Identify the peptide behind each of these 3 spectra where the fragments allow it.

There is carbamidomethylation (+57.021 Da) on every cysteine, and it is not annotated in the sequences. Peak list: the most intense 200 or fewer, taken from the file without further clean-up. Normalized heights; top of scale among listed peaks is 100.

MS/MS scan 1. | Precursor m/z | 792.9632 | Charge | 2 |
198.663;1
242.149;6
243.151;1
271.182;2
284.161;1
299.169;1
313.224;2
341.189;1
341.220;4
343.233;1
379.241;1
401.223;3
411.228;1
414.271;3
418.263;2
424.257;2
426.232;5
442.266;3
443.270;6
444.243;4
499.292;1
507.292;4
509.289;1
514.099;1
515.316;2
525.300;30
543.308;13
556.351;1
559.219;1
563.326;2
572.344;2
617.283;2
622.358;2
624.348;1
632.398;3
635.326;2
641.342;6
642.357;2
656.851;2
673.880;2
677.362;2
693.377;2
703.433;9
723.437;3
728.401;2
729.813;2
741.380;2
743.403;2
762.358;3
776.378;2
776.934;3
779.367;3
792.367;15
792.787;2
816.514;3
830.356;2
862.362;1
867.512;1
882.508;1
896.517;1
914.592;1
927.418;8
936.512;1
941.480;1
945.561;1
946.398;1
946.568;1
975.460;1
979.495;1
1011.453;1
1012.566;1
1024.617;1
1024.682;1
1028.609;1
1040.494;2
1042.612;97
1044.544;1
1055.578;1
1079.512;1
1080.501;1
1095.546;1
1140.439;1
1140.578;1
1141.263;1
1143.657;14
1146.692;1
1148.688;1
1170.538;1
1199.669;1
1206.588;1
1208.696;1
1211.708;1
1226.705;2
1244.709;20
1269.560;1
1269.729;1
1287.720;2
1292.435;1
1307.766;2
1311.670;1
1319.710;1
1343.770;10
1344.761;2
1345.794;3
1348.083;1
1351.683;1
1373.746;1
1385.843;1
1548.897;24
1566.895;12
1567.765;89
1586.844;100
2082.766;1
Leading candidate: AAVVTTPEIAK(+86.04)SLAK
Match confidence: 90%
Calculated monoisotopic mass: 1583.9134 Da | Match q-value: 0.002 | Peptide ends: one end was not made by the enzyme
Fragment annotation: 242.149: b3+; 243.151: b3+ 13C; 313.224: y3-H2O+; 341.220: b4+; 414.271: a5+; 418.263: y4+; 424.257: b5-H2O+; 442.266: b5+; 515.316: a6+; 525.300: b6-H2O+; 543.308: b6+; 563.326: y10-H2O++; 572.344: y10++; 622.358: b7-H2O+; 632.398: y5+; 703.433: y6+; 816.514: y7+; 882.508: b9+; 945.561: y8+; 946.568: y8+ 13C; 1024.617: y9-H2O+; 1042.612: y9+; 1143.657: y10+; 1226.705: y11-H2O+; 1244.709: y11+; 1343.770: y12+

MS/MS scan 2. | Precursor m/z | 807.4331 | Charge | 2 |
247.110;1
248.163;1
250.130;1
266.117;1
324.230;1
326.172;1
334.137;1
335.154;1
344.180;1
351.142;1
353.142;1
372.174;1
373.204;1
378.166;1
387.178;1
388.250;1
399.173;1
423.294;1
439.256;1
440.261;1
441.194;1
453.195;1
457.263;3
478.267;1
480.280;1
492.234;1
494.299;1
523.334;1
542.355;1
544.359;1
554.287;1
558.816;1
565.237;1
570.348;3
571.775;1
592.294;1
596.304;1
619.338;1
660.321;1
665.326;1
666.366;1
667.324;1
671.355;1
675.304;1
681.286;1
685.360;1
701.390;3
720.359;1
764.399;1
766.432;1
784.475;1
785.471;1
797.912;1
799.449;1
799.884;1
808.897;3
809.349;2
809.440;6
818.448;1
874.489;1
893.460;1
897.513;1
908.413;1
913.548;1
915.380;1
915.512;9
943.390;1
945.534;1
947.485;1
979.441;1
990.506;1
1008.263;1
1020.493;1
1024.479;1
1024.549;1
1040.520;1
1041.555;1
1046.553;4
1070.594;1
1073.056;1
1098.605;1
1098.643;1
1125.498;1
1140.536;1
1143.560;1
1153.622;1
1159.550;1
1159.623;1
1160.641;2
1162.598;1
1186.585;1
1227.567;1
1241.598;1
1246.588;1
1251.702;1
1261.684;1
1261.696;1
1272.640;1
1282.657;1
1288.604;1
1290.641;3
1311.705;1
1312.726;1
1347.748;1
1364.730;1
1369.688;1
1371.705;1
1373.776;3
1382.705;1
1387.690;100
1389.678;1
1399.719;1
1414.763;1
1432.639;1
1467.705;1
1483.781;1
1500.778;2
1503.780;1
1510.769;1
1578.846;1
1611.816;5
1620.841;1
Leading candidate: ILPPK(+86.04)AVWMEDTK
Match confidence: 35%
Fragment annotation: 248.163: y2+; 324.230: b3+; 480.280: internal PPK(+86.04)A; 492.234: y4+; 809.349: y6+; 908.413: y7+; 979.441: y8+; 1251.702: b10+; 1272.640: y10-H2O+; 1290.641: y10+; 1369.688: y11-H2O+; 1387.690: y11+; 1500.778: y12+

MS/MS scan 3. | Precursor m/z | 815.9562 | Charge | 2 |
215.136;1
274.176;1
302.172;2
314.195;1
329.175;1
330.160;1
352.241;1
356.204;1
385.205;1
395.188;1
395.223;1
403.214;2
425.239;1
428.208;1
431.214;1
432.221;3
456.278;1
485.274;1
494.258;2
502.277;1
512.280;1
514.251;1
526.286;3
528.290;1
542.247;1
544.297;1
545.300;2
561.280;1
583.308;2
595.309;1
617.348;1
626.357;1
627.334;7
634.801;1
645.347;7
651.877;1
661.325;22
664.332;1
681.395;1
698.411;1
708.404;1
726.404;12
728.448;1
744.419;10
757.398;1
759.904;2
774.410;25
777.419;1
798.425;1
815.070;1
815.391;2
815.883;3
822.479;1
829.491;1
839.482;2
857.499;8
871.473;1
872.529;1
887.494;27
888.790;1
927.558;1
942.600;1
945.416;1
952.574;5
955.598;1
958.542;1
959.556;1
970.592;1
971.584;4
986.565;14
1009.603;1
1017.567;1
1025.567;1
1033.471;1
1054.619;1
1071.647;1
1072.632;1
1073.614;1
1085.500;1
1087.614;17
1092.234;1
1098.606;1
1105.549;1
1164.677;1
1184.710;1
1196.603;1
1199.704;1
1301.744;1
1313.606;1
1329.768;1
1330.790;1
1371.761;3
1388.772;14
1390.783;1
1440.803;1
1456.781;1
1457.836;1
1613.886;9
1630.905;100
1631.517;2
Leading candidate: IESK(+86.04)TVIITQEQR
Match confidence: 90%
Calculated monoisotopic mass: 1629.8938 Da | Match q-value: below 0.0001
Fragment annotation: 215.136: a2+; 302.172: a3+; 431.214: internal ESK(+86.04); 432.221: y3+; 485.274: y8-NH3++; 526.286: b4-H2O+; 544.297: b4+; 617.348: a5+; 627.334: b5-H2O+; 645.347: b5+; 661.325: y5+; 726.404: b6-H2O+; 744.419: b6+; 774.410: y6+; 839.482: b7-H2O+; 857.499: b7+; 887.494: y7+; 952.574: b8-H2O+; 970.592: b8+; 986.565: y8+; 1087.614: y9+; 1301.744: y10+; 1371.761: y11-NH3+; 1388.772: y11+; 1456.781: b12+; 1630.905: precursor+

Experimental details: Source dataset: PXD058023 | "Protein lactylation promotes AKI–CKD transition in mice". The sample comes from Mus musculus. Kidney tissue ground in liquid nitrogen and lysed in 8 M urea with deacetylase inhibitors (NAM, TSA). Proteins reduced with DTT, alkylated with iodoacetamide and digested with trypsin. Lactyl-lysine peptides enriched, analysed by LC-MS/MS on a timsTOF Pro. Digest: trypsin. Instrument of acquisition: timsTOF Pro. Peaks come from MaxQuant's processed lists, in which most multiply charged fragments are given as 1+.